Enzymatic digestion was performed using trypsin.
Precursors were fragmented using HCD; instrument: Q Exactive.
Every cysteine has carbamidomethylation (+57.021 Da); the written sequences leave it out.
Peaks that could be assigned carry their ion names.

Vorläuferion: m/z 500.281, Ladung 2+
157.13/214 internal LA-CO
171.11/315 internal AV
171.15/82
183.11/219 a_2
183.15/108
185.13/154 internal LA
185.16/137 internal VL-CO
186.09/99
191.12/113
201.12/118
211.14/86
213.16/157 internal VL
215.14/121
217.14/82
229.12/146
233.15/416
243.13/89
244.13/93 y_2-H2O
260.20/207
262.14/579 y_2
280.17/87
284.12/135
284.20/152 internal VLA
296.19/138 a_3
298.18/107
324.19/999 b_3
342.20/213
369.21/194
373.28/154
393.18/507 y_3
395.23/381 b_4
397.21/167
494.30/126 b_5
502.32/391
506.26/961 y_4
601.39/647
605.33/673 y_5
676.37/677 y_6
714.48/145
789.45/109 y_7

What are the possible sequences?
(-17.03)-QVLAVLMDK
ID confidence: confident

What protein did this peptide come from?
TldD protein (tldD, O67819), residues 135 to 143.